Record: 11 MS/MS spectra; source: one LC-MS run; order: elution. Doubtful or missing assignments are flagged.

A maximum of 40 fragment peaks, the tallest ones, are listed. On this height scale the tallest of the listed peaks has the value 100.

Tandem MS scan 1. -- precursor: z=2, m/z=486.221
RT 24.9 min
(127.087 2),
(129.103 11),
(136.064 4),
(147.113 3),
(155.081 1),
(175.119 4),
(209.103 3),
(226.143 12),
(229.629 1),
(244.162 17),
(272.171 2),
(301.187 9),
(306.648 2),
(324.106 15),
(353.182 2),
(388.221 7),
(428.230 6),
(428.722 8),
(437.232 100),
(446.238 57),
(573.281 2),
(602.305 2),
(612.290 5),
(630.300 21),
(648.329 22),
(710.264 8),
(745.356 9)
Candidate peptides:
  RS[Phospho]PYSGPK (near certain, 99%)
Protein's organism: Homo sapiens
Neutral mass: 970.427 Da
Peptide ends: one end was not made by the enzyme
Annotation: 147.113 y1, 244.162 y2, 301.187 y3, 388.221 y4, 648.329 y6, 324.106 b2, 129.103 y1-18, 573.281 b5-98, 630.300 b6-98, 710.264 b6-18, 437.232 prec-98(2+), 127.087 internal GP-28, 155.081 internal GP

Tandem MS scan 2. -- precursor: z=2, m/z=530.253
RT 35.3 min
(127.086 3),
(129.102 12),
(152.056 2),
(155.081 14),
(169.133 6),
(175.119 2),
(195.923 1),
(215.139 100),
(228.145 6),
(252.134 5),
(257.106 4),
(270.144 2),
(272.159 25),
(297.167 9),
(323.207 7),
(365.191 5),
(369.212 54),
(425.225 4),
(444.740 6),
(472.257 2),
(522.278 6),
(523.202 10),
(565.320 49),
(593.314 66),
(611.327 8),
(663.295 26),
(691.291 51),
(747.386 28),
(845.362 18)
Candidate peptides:
  RAS[Phospho]AGPAPGPV (near certain, 99%)
Protein's organism: Homo sapiens
Neutral mass: 1058.491 Da
Peptide ends: one end was not made by the enzyme
Annotation: 215.139 y2, 272.159 y3, 369.212 y4, 228.145 b2, 523.202 b5, 691.291 b7, 845.362 b9, 297.167 b3-98, 425.225 b5-98, 522.278 b6-98, 593.314 b7-98, 747.386 b9-98, 663.295 a7, 127.086 internal GP-28, 155.081 internal GP, 252.134 internal PGP

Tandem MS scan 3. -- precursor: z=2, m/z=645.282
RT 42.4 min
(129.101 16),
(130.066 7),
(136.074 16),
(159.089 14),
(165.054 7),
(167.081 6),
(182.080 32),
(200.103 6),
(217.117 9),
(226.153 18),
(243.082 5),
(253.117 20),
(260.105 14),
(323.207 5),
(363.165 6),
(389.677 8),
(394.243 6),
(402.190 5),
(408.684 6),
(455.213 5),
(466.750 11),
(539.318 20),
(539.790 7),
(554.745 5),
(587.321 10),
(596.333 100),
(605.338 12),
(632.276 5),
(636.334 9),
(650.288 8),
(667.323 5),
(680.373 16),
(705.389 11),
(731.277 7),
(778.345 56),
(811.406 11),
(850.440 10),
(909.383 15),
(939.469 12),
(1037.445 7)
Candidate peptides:
  KPS[Phospho]VSAQMQAY (very likely, 85%)
  KPSVS[Phospho]AQMQAY (long shot, 15%)
Protein's organism: Homo sapiens
Neutral mass: 1288.549 Da
Peptide ends: one end was not made by the enzyme
Annotation for the leading candidate: 182.080 y1, 253.117 y2, 226.153 b2, 650.288 b6, 778.345 b7, 389.677 b7(2+), 909.383 b8, 1037.445 b9, 554.745 b10(2+), 363.165 y3-18, 394.243 b4-98, 632.276 b6-18, 680.373 b7-98, 811.406 b8-98, 939.469 b9-98, 200.103 internal AQ, 260.105 internal QM, 136.074 imm Y

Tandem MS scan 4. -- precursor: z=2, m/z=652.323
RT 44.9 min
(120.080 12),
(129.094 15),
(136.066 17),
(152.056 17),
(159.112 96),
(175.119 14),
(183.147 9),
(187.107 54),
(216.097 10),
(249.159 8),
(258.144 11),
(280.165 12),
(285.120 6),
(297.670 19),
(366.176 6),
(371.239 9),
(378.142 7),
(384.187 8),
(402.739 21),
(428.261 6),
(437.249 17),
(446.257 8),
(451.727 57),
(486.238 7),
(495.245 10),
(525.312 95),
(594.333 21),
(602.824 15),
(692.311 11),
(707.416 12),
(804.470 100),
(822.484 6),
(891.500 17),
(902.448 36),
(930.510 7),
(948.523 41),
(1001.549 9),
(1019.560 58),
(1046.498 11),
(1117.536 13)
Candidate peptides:
  SVAGSPLS[Phospho]PGPVR (near certain, 99%)
Protein's organism: Homo sapiens
Neutral mass: 1302.631 Da
Peptide ends: one end was not made by the enzyme
Annotation: 175.119 y1, 371.239 y3, 428.261 y4, 525.312 y5, 692.311 y6, 902.448 y8, 451.727 y8(2+), 495.245 y9(2+), 1046.498 y10, 1117.536 y11, 187.107 b2, 258.144 b3, 297.670 y6-98(2+), 707.416 y7-98, 804.470 y8-98, 402.739 y8-98(2+), 891.500 y9-98, 446.257 y9-98(2+), 486.238 y9-18(2+), 948.523 y10-98, 1019.560 y11-98, 384.187 b5-18, 159.112 a2, 216.097 internal AGS, 378.142 internal PLS[Phospho]

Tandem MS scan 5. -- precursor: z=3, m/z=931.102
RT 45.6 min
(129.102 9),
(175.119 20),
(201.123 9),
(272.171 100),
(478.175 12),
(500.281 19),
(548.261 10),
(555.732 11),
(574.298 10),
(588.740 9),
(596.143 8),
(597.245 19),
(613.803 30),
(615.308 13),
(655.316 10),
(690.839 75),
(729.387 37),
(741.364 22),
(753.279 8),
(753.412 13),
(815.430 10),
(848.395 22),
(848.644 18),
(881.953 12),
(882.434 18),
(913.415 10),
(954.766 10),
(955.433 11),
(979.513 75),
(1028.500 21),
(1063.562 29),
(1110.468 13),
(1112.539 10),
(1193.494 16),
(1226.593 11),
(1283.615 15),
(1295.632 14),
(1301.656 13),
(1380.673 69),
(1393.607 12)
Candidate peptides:
  RSNS[Phospho]IDGSNVTVTPGPGEQTVDVEPR (toss-up, 45%)
  RS[Phospho]NSIDGSNVTVTPGPGEQTVDVEPR (toss-up, 40%)
Protein's organism: Homo sapiens
Neutral mass: 2790.284 Da
Annotation for the leading candidate: 175.119 y1, 272.171 y2, 500.281 y4, 615.308 y5, 815.430 y7, 1226.593 y11, 613.803 y11(2+), 1283.615 y12, 1380.673 y13, 690.839 y13(2+), 741.364 y14(2+), 555.732 b10(2+), 881.953 y17-18(2+), 882.434 y17-17(2+), 655.316 b6-98, 913.415 b9-98, 1193.494 b11-18, 597.245 b11-18(2+), 1393.607 b13-18, 201.123 internal VT

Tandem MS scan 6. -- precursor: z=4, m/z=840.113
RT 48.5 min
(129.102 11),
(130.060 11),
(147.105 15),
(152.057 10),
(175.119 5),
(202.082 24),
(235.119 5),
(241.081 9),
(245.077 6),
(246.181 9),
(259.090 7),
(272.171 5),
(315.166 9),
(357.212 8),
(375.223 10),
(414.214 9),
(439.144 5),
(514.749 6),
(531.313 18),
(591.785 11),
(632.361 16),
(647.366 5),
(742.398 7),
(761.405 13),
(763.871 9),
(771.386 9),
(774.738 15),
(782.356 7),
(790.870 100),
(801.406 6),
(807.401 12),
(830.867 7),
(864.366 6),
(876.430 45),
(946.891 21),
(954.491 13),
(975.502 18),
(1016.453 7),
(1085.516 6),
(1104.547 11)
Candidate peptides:
  SNIQENTQTPTVQEES[Phospho]EEEEVDETGVEVK (long shot, 35%)
  SNIQENTQT[Phospho]PTVQEESEEEEVDETGVEVK (long shot, 25%)
  SNIQENTQTPT[Phospho]VQEESEEEEVDETGVEVK (long shot, 20%)
  SNIQENT[Phospho]QTPTVQEESEEEEVDETGVEVK (long shot, 5%)
Protein's organism: Homo sapiens
Neutral mass: 3356.423 Da
Annotation for the leading candidate: 246.181 y2, 375.223 y3, 531.313 y5, 632.361 y6, 761.405 y7, 876.430 y8, 975.502 y9, 1104.547 y10, 202.082 b2, 315.166 b3, 129.102 y1-18, 357.212 y3-18

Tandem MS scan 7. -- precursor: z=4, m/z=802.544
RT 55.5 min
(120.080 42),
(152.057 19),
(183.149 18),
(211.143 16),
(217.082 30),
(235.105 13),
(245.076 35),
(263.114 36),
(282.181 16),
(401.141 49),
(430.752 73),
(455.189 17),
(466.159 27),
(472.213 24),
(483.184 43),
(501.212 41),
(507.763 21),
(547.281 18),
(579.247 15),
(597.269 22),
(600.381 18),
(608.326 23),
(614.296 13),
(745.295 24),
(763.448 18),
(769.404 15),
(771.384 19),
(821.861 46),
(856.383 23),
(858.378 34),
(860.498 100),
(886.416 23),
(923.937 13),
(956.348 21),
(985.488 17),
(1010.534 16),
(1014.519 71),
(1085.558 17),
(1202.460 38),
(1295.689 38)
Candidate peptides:
  DEVFHTDQDDPS[Phospho]S[Phospho]S[Phospho]DDEGMPYTRPVK (toss-up, 45%)
Neutral mass: 3206.147 Da
Annotation: 600.381 y5, 763.448 y6, 860.498 y7, 430.752 y7(2+), 245.076 b2, 1202.460 b10, 217.082 a2, 501.212 internal FHTD, 120.080 imm F

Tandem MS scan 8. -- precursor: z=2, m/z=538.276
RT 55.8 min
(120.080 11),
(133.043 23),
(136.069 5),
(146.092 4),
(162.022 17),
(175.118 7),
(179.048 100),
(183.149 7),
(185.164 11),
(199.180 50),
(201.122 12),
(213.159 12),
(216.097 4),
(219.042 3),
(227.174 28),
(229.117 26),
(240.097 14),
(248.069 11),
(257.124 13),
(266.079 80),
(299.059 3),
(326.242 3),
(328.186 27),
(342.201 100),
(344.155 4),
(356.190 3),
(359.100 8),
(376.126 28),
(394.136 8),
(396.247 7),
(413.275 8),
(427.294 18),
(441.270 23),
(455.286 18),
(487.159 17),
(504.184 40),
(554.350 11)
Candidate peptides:
  LLDLVQQSC[Carbamidomethyl] (near certain, 99%)
Protein's organism: Homo sapiens
Neutral mass: 1074.537 Da
Peptide ends: one end was not made by the enzyme
Annotation: 179.048 y1, 266.079 y2, 394.136 y3, 227.174 b2, 342.201 b3, 455.286 b4, 554.350 b5, 248.069 y2-18, 376.126 y3-18, 504.184 y4-18, 199.180 a2, 185.164 internal LV-28, 201.122 internal LD-28, 213.159 internal LV, 216.097 internal QS, 229.117 internal LD, 257.124 internal QQ, 328.186 internal DLV, 344.155 internal QQS, 356.190 internal VQQ, 441.270 internal LDLV, 133.043 imm C(cam)

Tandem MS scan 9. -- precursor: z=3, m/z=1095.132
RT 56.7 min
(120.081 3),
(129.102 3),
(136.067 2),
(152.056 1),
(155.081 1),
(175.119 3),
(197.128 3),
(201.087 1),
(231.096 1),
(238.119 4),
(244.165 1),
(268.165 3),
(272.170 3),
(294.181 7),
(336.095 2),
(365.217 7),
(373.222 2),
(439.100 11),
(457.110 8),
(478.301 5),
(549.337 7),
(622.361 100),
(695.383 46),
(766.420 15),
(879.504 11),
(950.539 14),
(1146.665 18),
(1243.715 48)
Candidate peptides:
  AEPAS[Phospho]PDS[Phospho]PKGSS[Phospho]ETETEPPVALAPGPAPTR (long shot, 25%)
  AEPAS[Phospho]PDS[Phospho]PKGS[Phospho]SETETEPPVALAPGPAPTR (long shot, 20%)
  AEPAS[Phospho]PDS[Phospho]PKGSSET[Phospho]ETEPPVALAPGPAPTR (long shot, 10%)
  AEPAS[Phospho]PDSPKGS[Phospho]S[Phospho]ETETEPPVALAPGPAPTR (long shot, 5%)
Neutral mass: 3282.374 Da
Annotation for the leading candidate: 175.119 y1, 373.222 y3, 695.383 y7, 766.420 y8, 879.504 y9, 950.539 y10, 1146.665 y12, 1243.715 y13, 622.361 y13(2+), 201.087 b2, 155.081 internal PG, 197.128 internal PV, 231.096 internal ET, 268.165 internal PVA, 294.181 internal PPV, 336.095 internal PAS[Phospho], 365.217 internal PPVA, 478.301 internal PPVAL, 549.337 internal PPVALA

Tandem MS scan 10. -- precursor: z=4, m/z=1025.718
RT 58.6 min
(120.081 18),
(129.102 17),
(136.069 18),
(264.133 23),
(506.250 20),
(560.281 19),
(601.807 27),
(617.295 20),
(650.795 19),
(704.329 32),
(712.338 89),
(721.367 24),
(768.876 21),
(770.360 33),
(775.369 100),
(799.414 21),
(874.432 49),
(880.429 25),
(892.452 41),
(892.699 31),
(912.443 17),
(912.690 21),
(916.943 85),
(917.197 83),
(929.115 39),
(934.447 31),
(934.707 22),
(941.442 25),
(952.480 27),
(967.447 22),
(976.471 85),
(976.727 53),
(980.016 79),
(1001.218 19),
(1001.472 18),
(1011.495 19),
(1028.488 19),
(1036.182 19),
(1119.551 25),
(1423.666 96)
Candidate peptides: no peptide assigned
Neutral mass: 4098.843 Da

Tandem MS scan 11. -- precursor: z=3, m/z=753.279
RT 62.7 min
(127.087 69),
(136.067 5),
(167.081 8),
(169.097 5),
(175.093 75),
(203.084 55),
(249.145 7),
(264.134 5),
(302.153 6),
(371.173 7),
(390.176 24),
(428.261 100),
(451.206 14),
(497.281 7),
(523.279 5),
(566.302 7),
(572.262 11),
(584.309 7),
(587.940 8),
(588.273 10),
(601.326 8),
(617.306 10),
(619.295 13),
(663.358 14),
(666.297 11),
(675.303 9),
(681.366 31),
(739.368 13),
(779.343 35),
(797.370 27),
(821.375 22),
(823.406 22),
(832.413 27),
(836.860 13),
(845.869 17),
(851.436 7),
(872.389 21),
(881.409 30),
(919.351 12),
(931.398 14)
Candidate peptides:
  AMVS[Phospho]PFHS[Phospho]PPST[Phospho]PSS[Phospho]PGVR (toss-up, 45%)
  AMVS[Phospho]PFHS[Phospho]PPS[Phospho]TPSS[Phospho]PGVR (toss-up, 40%)
Protein's organism: Homo sapiens
Neutral mass: 2256.815 Da
Annotation for the leading candidate: 428.261 y4, 779.343 y7, 390.176 y7(2+), 203.084 b2, 302.153 b3, 497.281 y5-98, 249.145 y5-98(2+), 584.309 y6-98, 681.366 y7-98, 572.262 y11-98(2+), 371.173 b4-98, 919.351 b8-98

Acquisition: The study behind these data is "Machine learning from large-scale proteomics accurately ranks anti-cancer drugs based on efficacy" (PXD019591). Sample from Homo sapiens. Proteomic and phosphoproteomic profiling of a panel of AML, esophageal and hepatocellular carcinoma cell lines, each grown in three independent cultures, to train a machine learning model that ranks anti-cancer drugs by efficacy. Runs are basal profiles without drug treatment. The sample: material: cancer cell line. Proteins were digested with trypsin. The mass spectrometer used for acquisition was Q Exactive Plus.